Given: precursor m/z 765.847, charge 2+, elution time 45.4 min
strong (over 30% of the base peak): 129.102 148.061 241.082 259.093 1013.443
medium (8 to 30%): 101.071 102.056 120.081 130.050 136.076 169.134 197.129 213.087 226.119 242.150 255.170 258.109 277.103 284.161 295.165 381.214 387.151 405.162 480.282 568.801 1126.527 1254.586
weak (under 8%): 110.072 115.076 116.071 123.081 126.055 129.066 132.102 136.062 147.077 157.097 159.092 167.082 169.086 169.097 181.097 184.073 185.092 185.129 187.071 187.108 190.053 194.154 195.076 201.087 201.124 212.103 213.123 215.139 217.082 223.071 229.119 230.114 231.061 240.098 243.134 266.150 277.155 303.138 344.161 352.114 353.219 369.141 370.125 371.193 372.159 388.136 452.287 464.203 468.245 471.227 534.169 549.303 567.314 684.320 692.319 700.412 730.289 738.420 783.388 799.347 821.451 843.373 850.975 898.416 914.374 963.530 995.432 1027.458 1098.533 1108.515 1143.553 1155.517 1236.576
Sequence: VPSPVSSEDDLQEE (0.99)
Modifications: none | Theoretical neutral mass: 1529.6733 Da | Intensity explained: 60% | Bonds covered: 11 of 13 | From protein: Secretogranin-2 (Scg2, Q03517) | Protein positions: 527-540 | Species: Mus musculus | Order not shown by the fragments: V1-P2, S7-E8
Assignments: 148.061 y1; 277.103 y2; 405.162 y3; 197.129 b2; 284.161 b3; 381.214 b4; 480.282 b5; 567.314 b6; 783.388 b8; 898.416 b9; 1013.443 b10; 1126.527 b11; 1254.586 b12; 130.050 y1-H2O; 259.093 y2-H2O; 387.151 y3-H2O; 388.136 y3-NH3; 730.289 y6-H2O; 266.150 b3-H2O; 549.303 b6-H2O; 995.432 b10-H2O; 1108.515 b11-H2O; 1236.576 b12-H2O; 169.134 a2; 353.219 a4; 452.287 a5; 1098.533 a11; 157.097 internal PS-CO; 167.082 internal PS-H2O; 169.097 internal VS-H2O; 185.092 internal PS; 187.108 internal VS; 201.124 internal DL-CO; 217.082 internal SE; 229.119 internal DL; 230.114 internal QE-CO; 231.061 internal DD; 240.098 internal QE-H2O; 242.150 internal LQ; 258.109 internal QE; 371.193 internal LQE; 468.245 internal PSPVS; 101.071 imm(Q); 102.056 imm(E)

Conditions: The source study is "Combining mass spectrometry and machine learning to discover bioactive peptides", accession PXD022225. The sample was sourced from Mus musculus. The peptides were measured without protease digestion. Ion dissociation was performed by HCD.